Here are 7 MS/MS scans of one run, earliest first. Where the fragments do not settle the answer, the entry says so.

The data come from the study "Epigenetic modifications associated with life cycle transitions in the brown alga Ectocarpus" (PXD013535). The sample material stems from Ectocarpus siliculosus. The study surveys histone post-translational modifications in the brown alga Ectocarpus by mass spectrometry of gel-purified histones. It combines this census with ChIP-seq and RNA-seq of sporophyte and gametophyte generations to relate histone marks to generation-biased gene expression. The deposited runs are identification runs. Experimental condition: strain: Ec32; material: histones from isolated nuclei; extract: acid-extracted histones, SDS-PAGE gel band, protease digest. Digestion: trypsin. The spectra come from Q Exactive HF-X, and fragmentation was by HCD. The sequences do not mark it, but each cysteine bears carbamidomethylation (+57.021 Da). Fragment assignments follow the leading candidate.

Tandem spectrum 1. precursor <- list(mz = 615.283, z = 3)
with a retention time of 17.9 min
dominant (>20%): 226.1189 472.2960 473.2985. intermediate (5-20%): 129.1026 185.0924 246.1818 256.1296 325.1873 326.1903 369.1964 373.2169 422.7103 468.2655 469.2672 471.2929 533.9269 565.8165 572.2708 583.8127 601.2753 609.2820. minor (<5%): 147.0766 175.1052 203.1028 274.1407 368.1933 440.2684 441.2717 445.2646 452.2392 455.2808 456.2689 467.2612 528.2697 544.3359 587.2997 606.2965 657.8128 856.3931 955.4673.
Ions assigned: {"422.7103": "y11^2+", "445.2646": "y4", "533.9269": "y19^3+", "572.2708": "y20^3+", "601.2753": "y16^2+", "609.2820": "parent-H2O^3+", "657.8128": "y17^2+"}
Sequences that fit:
1) EDREIGGGGEGGGGGGGGGRR, probability 60%
Observed mass: 1842.827 Da

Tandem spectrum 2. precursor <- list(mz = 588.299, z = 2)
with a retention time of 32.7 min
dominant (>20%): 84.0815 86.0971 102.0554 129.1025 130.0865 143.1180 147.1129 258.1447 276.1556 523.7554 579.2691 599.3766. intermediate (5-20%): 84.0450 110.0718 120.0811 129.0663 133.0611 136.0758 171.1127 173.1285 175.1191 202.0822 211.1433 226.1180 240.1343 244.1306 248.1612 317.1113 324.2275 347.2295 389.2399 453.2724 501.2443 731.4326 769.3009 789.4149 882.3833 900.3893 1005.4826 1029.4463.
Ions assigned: {"84.0450": "Q-NH3 immonium", "84.0815": "K-NH3 immonium", "86.0971": "L/I immonium", "129.1025": "y1-H2O", "130.0865": "y1-NH3", "147.1129": "y1", "202.0822": "b2", "248.1612": "y2", "317.1113": "b3", "347.2295": "y3", "731.4326": "y7"}
Sequences that fit:
1) SNDQGDLVVTK, probability 99%
Mods: none
Observed mass: 1174.583 Da

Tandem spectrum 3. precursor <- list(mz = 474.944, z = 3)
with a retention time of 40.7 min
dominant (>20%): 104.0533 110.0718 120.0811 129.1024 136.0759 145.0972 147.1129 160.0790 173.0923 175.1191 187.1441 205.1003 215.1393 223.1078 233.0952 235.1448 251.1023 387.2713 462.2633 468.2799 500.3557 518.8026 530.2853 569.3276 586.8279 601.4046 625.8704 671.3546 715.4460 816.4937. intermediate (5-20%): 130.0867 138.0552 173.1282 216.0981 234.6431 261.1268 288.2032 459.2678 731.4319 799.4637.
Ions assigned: {"110.0718": "H immonium", "145.0972": "a2", "173.0923": "b2", "175.1191": "y1", "234.6431": "y3^2+", "462.2633": "y8^2+", "468.2799": "y3", "518.8026": "y9^2+", "569.3276": "y10^2+", "625.8704": "y11^2+"}
Sequences that fit:
1) TALTIGIAVDHRR, probability 99%
Mods: none
Observed mass: 1421.810 Da

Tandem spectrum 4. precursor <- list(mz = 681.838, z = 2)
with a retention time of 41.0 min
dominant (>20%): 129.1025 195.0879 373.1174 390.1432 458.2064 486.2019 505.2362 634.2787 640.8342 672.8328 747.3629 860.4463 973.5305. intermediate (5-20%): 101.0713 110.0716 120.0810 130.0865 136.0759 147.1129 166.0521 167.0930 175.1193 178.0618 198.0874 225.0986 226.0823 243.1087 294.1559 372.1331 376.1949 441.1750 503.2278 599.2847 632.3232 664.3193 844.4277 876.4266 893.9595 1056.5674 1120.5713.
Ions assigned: {"101.0713": "a1", "175.1193": "y1", "225.0986": "b2-H2O", "226.0823": "b2-NH3", "243.1087": "b2", "372.1331": "b3-H2O", "373.1174": "b3-NH3", "376.1949": "y3", "390.1432": "b3", "486.2019": "b4-NH3", "503.2278": "b4", "505.2362": "y4", "599.2847": "b5-NH3", "634.2787": "y5", "672.8328": "parent-H2O^2+", "747.3629": "y6", "860.4463": "y7", "973.5305": "y8", "1056.5674": "y9-CH4SO", "1120.5713": "y9"}
Sequences that fit:
1) QNM[Oxidation]ILIEENSR, probability 99%
Mods: oxidation on M3
Observed mass: 1361.661 Da

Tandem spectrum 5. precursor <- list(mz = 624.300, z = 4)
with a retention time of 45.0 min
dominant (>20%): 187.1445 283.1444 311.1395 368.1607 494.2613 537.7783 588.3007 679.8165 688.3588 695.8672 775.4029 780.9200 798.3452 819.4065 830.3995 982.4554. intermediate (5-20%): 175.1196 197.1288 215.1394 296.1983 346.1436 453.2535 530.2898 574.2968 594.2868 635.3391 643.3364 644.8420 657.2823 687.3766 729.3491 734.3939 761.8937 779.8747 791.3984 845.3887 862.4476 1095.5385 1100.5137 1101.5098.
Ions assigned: {"175.1196": "y1", "494.2613": "y9^2+", "537.7783": "y10^2+", "588.3007": "y11^2+", "644.8420": "y12^2+", "688.3588": "y13^2+", "761.8937": "y14^2+", "819.4065": "y15^2+"}
Sequences that fit:
1) M[Oxidation]DSEKHIDFSITSPYGQGRPGR, probability 90%
Mods: oxidation on M1
Observed mass: 2493.171 Da

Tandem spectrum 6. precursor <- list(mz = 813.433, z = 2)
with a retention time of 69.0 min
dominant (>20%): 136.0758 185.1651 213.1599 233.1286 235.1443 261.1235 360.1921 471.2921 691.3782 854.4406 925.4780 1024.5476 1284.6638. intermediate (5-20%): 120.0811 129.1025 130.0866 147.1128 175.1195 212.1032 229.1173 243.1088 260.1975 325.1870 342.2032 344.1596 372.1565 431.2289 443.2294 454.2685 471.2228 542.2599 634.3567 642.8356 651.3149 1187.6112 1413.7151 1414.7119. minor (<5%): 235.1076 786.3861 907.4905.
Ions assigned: {"129.1025": "y1-H2O", "130.0866": "y1-NH3", "136.0758": "Y immonium", "147.1128": "y1", "185.1651": "a2", "212.1032": "PN internal", "213.1599": "b2", "229.1173": "VE internal", "233.1286": "PY-CO internal", "235.1076": "AY internal", "260.1975": "y2", "261.1235": "PY internal", "325.1870": "PNL internal", "342.2032": "b3", "360.1921": "PYV internal", "431.2289": "PYVA internal", "454.2685": "y4-NH3", "471.2921": "y4", "634.3567": "y5", "642.8356": "y11^2+", "651.3149": "PYVAYG internal", "691.3782": "y6", "854.4406": "y7", "925.4780": "y8", "1024.5476": "y9", "1187.6112": "y10", "1284.6638": "y11", "1413.7151": "y12", "1414.7119": "y12 M+1"}
Sequences that fit:
1) LVEPYVAYGYPNLK, probability 99%
Mods: none
Observed mass: 1624.851 Da

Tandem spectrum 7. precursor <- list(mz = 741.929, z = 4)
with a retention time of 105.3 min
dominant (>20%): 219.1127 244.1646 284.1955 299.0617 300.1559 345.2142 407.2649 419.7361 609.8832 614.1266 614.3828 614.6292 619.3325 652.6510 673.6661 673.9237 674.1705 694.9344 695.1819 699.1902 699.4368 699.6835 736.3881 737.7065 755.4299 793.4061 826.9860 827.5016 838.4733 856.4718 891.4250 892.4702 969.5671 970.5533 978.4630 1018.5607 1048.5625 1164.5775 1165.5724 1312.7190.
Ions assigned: {"244.1646": "y2", "300.1559": "VEA internal", "345.2142": "y3", "407.2649": "PPIV internal", "419.7361": "b8-H2O^2+", "736.3881": "y6", "755.4299": "b7", "793.4061": "y7", "826.9860": "y16^2+", "838.4733": "b8-H2O", "856.4718": "b8", "892.4702": "y8", "969.5671": "b9", "1048.5625": "y10", "1312.7190": "b12"}
Sequences that fit:
1) KEVVEAVTILETPPIVVVGVVGYVETPK, probability 90%
Mods: none
Observed mass: 2963.687 Da